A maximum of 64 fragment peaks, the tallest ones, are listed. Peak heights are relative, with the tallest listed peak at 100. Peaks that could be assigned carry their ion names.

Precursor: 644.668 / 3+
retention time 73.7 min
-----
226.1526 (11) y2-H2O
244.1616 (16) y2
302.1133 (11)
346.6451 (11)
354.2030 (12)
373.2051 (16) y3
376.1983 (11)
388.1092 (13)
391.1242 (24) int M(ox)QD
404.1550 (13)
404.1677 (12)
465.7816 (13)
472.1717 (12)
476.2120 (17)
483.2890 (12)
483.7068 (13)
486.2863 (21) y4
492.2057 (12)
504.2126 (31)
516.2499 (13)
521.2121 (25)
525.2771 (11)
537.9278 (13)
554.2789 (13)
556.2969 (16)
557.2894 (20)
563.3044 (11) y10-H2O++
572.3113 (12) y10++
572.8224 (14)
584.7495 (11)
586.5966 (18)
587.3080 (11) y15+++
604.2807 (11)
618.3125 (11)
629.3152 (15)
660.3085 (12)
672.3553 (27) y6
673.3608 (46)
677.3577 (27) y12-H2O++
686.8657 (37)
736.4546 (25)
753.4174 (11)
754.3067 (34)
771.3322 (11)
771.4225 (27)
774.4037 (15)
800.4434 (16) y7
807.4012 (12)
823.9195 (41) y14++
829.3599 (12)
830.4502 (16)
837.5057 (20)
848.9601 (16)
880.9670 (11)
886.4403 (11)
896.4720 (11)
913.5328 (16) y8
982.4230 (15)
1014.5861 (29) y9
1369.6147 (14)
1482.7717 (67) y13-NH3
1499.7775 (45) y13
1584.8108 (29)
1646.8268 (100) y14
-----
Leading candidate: TAIM(ox)QDIETLKADLEPK (almost certain)
PTMs: oxidation on M4 | Elemental formula: C83H142N20O30S | Calculated mass: 1930.9921 Da | Matched intensity: 39% | Backbone bonds with an ion: 11 of 16 | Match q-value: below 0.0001 | Protein: Apolipoprotein A-Ib (apoa1b, A0A8C9ZIM2) | Precursor neutral mass: 1930.982 Da

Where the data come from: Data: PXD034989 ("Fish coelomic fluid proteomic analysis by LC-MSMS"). Protease used: trypsin. Instrument: timsTOF Pro.